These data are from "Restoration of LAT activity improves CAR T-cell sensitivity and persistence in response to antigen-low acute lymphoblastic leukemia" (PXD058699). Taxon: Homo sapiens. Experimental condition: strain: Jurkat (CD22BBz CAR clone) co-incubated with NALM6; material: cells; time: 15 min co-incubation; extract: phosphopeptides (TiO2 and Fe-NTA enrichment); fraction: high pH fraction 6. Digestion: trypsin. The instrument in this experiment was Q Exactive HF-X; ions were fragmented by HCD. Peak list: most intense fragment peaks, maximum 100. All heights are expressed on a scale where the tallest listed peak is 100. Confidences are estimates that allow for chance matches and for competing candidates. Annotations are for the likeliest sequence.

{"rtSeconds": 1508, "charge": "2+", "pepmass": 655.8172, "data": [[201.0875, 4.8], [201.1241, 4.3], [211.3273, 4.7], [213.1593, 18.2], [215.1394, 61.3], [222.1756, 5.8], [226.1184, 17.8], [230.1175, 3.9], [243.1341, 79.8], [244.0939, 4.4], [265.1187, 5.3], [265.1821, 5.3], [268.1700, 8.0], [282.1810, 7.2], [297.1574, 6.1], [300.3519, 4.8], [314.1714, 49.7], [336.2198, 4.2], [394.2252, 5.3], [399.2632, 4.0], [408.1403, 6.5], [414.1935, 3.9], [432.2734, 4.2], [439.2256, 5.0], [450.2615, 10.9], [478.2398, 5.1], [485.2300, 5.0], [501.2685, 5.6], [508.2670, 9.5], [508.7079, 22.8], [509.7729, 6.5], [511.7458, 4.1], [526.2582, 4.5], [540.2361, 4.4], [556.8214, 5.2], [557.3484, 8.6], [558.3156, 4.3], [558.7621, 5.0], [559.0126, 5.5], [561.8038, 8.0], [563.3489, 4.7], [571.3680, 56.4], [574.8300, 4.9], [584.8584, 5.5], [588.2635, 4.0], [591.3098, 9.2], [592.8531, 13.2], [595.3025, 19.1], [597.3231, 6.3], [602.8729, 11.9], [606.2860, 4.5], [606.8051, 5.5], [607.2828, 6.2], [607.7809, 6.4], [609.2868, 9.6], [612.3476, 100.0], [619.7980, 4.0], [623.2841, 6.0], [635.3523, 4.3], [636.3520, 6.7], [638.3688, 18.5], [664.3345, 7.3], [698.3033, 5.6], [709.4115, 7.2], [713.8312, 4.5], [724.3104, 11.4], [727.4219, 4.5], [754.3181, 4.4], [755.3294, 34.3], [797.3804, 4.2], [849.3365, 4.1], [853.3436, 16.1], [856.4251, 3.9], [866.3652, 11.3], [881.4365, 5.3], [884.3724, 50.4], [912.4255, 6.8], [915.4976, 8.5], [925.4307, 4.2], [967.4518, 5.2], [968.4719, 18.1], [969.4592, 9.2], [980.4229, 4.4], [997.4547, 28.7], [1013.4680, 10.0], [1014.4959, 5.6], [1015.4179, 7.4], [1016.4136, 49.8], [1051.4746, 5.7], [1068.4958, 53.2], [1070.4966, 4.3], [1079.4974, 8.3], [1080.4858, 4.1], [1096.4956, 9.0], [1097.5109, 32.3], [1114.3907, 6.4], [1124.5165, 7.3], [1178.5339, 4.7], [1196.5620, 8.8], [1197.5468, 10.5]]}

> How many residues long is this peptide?
The peptide has 11 residues.

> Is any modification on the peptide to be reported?
Yes. Modification list: carbamidomethylation on C6 and a SILAC label on K11.

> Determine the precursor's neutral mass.
In daltons, 1309.620, from (m/z − 1.00728) × 2.

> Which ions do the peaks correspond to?
y3 = 394.2252 | y4 = 508.2670 | y5 = 595.3025 | y6 = 755.3294 | y7 = 884.3724 | y8 = 997.4547 | y9 = 1068.4958 | y10 = 1197.5468 | b2 = 243.1341 | b3 = 314.1714 | y7-H2O = 866.3652 | y8-NH3 = 980.4229 | y9-NH3 = 1051.4746 | a2 = 215.1394

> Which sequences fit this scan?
{"LEALEC(cam)SNNEK(+4)": 0.99}

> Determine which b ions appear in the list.
b2 and b3.

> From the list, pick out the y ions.
y3, y4, y5, y6, y7, y8, y9 and y10.

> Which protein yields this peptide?
ATPase family AAA domain-containing protein 2B (ATAD2B, Q9ULI0), residues 1332 to 1342.

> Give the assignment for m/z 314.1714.
The peak at m/z 314.1714 is the ion b3, which here means the first 3 residues (LEA), charge 1+.